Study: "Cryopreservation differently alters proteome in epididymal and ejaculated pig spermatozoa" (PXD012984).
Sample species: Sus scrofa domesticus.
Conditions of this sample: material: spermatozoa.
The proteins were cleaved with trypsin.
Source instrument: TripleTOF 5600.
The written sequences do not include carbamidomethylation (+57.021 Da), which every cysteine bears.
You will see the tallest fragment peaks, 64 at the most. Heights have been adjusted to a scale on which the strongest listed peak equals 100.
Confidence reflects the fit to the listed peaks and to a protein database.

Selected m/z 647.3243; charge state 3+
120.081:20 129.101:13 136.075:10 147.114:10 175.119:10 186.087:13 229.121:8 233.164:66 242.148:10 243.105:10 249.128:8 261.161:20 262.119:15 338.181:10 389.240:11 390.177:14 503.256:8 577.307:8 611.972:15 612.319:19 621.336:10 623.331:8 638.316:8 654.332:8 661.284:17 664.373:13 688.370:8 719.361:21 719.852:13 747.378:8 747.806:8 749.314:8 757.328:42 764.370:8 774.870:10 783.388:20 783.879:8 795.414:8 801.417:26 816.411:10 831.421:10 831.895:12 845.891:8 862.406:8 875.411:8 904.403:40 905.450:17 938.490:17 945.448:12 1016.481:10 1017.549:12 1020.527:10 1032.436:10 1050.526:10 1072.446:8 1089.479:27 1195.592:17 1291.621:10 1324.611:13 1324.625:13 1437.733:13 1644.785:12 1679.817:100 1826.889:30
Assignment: LFNQLEEQHHFQIEK
Chance of being right: 99%
Runners-up: -
Molecular formula: C88H130N24O26
Calculated mass: 1938.9588 Da
Intensity explained: 48%
Cleavages seen: 11 of 14
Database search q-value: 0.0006
Order not shown by the fragments: E7-Q8, F11-Q12, I13-E14
Identified fragments: 120.08 [imm(F)], 129.10 [y1-H2O], 147.11 [y1], 233.16 [a2], 261.16 [b2], 262.12 [int FN], 389.24 [y3], 390.18 [int FNQ], 503.26 [b4], 664.37 [y5], 719.36 [y11^2], 774.87 [y12-NH3^2], 783.39 [y12^2], 801.42 [y6], 831.42 [y13-H2O^2], 831.90 [y13-NH3^2], 938.49 [y7], 1195.59 [y9], 1324.63 [y10], 1437.73 [y11], 1679.82 [y13], 1826.89 [y14]